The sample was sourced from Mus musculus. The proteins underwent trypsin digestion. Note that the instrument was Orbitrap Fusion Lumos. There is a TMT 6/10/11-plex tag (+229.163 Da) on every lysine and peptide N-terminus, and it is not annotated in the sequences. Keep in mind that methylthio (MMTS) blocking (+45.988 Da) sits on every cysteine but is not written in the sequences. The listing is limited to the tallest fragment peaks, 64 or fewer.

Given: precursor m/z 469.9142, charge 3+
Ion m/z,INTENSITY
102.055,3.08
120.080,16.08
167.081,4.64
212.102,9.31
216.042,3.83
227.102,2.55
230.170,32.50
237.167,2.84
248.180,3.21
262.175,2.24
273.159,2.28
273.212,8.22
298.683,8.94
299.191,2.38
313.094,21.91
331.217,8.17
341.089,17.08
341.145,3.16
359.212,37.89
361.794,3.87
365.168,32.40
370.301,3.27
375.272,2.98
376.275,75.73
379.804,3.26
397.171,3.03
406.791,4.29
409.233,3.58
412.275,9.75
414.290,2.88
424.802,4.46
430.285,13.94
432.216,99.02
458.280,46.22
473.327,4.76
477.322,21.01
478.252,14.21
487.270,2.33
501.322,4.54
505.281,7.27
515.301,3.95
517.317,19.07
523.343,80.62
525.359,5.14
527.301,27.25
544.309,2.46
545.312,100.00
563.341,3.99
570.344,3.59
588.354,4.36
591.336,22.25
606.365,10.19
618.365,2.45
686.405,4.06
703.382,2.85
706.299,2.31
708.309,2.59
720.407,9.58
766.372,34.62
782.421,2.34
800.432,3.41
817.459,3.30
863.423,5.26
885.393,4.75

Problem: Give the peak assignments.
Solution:
* 376.275 = y1 +K
* 523.343 = y2 +F
* 262.175 = y2^2+
* 766.372 = y3 +Y(ph)
* 863.423 = y4 +P
* 432.216 = y4^2+
* 359.212 = b1 +E
* 458.280 = b2 +V
* 545.312 = b3 +S
* 885.393 = b5 +PY(ph)
* 527.301 = b3-H2O
* 331.217 = a1
* 430.285 = a2
* 517.317 = a3
* 313.094 = internal-PY(ph)-CO
* 341.089 = internal-PY(ph)
* 102.055 = imm E
* 120.080 = imm F
* 216.042 = imm Y(ph)
* 230.170 = tag ion

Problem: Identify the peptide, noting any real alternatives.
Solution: EVSPY(ph)FK
Estimated confidence: 99%

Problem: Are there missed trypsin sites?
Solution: No missed cleavages.

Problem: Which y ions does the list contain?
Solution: y1, y2, y3 and y4.

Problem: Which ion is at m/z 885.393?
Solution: At m/z 885.393: b5, corresponding to the first 5 residues (EVSPY), charge 1+.

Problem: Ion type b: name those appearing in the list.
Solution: b1, b2, b3 and b5.